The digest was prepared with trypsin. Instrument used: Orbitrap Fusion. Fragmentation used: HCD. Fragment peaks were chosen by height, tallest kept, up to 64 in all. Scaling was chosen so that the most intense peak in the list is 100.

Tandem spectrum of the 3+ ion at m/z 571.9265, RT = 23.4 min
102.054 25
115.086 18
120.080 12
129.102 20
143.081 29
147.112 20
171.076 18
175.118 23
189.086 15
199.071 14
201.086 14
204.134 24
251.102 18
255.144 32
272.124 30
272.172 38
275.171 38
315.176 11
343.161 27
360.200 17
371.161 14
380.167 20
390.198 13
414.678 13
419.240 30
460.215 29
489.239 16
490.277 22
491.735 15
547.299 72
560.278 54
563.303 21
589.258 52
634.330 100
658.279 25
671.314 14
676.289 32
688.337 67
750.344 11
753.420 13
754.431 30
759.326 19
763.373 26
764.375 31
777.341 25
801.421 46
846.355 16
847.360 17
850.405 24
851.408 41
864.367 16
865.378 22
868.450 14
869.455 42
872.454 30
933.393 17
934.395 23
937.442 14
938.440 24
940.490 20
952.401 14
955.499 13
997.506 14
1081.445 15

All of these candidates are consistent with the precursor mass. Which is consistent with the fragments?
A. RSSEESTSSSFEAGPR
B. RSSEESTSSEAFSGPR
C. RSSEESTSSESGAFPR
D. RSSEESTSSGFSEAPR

C fits best.

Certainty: 0.99
Peak labels: {"immonium E": 102.05, "immonium F": 120.08, "y1+": 175.12, "y2-NH3+": 255.14, "y2+": 272.17, "b7-H2O++": 380.17, "y3+": 419.24, "b4+": 460.22, "y4+": 490.28, "y5+": 547.30, "b5+": 589.26, "y6+": 634.33, "b6-H2O+": 658.28, "b6+": 676.29, "b7-H2O+": 759.33, "y7+": 763.37, "b7+": 777.34, "b8-H2O+": 846.36, "b8-H2O+ iso1": 847.36, "y8+": 850.41, "b8+": 864.37, "b9-H2O+": 933.39, "y9+": 937.44}